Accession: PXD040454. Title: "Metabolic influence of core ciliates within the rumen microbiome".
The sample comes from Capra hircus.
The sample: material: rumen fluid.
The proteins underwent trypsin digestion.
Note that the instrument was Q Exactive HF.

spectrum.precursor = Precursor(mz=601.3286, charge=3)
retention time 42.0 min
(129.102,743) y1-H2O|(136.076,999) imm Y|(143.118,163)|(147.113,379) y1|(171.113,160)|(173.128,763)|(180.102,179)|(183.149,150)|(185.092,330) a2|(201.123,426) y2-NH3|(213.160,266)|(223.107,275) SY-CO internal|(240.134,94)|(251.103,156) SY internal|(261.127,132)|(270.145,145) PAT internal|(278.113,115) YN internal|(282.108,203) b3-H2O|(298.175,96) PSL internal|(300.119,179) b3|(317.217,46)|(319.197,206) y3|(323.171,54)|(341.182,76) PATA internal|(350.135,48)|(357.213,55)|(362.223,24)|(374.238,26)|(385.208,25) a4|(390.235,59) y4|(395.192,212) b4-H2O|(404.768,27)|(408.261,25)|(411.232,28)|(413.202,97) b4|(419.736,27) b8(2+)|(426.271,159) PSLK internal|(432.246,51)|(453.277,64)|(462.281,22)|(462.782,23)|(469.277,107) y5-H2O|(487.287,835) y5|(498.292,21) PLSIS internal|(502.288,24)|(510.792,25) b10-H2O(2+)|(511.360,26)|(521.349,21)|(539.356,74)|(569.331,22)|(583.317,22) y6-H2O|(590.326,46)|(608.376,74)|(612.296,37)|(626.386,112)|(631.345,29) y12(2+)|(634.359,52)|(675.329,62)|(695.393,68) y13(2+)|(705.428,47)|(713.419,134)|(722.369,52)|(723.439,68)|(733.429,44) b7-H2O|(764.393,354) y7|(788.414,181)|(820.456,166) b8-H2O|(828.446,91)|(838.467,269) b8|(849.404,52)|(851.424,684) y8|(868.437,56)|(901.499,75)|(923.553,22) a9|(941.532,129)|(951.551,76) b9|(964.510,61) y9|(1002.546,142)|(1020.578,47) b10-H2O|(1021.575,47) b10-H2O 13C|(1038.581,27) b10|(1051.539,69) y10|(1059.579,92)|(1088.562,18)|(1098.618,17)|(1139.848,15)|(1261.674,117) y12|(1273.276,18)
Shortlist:
#1 DPSLKPLSISYNPATAK (99%)
Modified residues: none
Molecular formula: C81H132N20O26
Calculated monoisotopic mass: 1800.9622 Da
Precursor mass error: +1.0 ppm
Explained intensity: 66%
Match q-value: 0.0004
Precursor neutral mass: 1800.964 Da